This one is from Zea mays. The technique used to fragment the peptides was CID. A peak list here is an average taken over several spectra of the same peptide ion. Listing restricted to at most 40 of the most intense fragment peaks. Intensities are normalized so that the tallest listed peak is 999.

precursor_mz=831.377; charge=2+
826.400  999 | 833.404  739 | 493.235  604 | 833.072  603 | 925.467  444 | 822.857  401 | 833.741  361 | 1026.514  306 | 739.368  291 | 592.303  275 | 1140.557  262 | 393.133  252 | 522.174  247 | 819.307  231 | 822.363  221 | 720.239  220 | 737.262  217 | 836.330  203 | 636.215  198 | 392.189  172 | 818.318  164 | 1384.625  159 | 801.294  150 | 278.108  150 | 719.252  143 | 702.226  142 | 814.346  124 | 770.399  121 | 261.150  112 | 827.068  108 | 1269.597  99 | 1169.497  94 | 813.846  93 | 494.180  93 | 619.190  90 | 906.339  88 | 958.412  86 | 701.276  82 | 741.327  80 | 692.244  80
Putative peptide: YNDENTVSFVTMNK
Est. probability: 99%
Calculated monoisotopic mass: 1660.7403 Da
Order not shown by the fragments: Y1-N2, N13-K14
Annotation: y2 261.150, b2 278.108, y3 392.189, b3 393.133, y4 493.235, a4 494.180, b4 522.174, y5 592.303, b5-NH3 619.190, b5 636.215, b6-H2O 719.252, b6-NH3 720.239, b6 737.262, y6 739.368, y13-NH3^2 741.327, b7-H2O 818.318, b7-NH3 819.307, precursor-H2O^2 822.363, precursor-NH3^2 822.857, y7 826.400, b7 836.330, b8-NH3 906.339, y8 925.467, y9 1026.514, y10 1140.557, b10 1169.497, y11 1269.597, y12 1384.625